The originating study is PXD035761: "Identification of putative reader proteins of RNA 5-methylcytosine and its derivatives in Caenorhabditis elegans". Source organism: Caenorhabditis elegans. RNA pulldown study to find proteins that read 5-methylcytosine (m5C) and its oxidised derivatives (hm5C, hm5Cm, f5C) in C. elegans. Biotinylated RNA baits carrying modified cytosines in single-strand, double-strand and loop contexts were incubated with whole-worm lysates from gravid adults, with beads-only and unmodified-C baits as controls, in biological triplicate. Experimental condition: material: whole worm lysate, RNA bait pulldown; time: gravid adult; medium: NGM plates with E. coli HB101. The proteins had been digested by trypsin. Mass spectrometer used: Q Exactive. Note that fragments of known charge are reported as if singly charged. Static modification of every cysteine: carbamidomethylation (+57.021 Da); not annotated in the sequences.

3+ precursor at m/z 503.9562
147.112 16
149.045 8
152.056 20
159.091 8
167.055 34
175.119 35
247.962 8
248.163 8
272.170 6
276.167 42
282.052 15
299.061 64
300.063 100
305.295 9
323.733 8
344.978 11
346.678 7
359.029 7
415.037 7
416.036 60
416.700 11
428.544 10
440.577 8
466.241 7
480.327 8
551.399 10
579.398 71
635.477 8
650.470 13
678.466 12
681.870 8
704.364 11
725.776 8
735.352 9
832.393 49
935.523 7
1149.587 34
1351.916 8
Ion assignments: [(579.398, "b5"), (832.393, "y7"), (175.119, "y1"), (650.470, "a6"), (678.466, "b6"), (416.700, "y7^2+"), (551.399, "a5"), (480.327, "b4"), (466.241, "y3")]
Assignment: RIPLVVPGPDQYR
Chance of being right: 0.99
Mods: none
Theoretical neutral mass: 1508.8463 Da
Precursor mass error: +0.3 ppm
Bonds covered: 5 of 12
Protein: Son of sevenless homolog (sos-1, Q9N5D3)
Residues: 624-636
Species: Caenorhabditis elegans
Neutral mass: 1508.847 Da
Stretches of unproven order: R1-L4, P7-D10, Q11-Y12